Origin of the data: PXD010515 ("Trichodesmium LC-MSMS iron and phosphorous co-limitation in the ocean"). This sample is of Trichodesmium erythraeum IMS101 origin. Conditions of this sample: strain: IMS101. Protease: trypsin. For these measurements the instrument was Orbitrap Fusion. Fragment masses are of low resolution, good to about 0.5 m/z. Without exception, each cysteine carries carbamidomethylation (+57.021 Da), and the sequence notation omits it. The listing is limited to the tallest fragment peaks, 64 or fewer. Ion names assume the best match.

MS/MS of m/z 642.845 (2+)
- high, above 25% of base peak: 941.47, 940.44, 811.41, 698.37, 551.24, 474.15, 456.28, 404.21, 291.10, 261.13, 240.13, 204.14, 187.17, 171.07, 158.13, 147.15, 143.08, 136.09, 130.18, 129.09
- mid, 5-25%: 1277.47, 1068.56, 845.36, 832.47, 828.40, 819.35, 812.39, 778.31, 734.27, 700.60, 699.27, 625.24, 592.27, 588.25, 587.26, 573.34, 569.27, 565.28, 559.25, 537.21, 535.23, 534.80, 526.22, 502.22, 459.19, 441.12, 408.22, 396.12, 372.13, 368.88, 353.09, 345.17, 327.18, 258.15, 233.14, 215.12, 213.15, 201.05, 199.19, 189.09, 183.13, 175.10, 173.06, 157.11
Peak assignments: y1-H2O 129.09 | y1 147.15 | a2 189.09 | y2 204.14 | y3 291.10 | b3-H2O 327.18 | b3 345.17 | y4 404.21 | b4 474.15 | y9^2 534.80 | y5 551.24 | a5 559.25 | b5-H2O 569.27 | b5 587.26 | y6 698.37 | y6 M+1 699.27 | b6 734.27 | y7 811.41 | y7 M+1 812.39 | y8 940.44 | y8 M+1 941.47 | y9 1068.56
Putative peptide: SEKEIFFLSGK - 99%
PTMs: none
Formula: C60H93N13O18
Monoisotopic mass: 1283.6762 Da
Explained intensity: 46%
Bonds covered: 9 of 10
Source protein: Bifunctional purine biosynthesis protein PurH (purH, Q116T4)
Position in protein: 204-214
Taxon: Trichodesmium erythraeum